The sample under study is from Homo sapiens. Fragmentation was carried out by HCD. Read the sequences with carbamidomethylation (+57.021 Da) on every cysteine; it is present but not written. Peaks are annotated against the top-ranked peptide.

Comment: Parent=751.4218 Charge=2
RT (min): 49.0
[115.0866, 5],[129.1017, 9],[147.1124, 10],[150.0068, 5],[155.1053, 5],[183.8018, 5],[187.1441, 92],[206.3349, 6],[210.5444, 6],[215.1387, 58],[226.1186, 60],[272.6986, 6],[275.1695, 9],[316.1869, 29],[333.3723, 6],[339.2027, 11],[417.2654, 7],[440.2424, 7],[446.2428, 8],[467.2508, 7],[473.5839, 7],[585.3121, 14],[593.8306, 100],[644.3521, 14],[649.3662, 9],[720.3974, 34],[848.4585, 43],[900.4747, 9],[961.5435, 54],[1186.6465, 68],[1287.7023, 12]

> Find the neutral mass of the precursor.
Evaluating 2 × (m/z − 1.00728) gives 1500.829 Da.

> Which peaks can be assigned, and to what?
y1 +K = 147.1124, y2 +Q = 275.1695, y5 +FNL = 649.3662, y6 +A = 720.3974, y7 +Q = 848.4585, y8 +I = 961.5435, y10 +PQ = 1186.6465, y10^2+ = 593.8306, y11 +T = 1287.7023, y11^2+ = 644.3521, b2 +TI = 215.1387, b3 +T = 316.1869, y1-H2O = 129.1017, y10-NH3^2+ = 585.3121, a2 = 187.1441, int. PQ = 226.1186, int. PQI = 339.2027

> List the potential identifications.
TITPQIQAFNLQK - 99%

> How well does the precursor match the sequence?
A theoretical m/z of 751.4223 puts the error at -0.7 ppm.

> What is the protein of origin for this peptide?
Cell division cycle protein 27 homolog (CDC27, P30260), residues 444 to 456.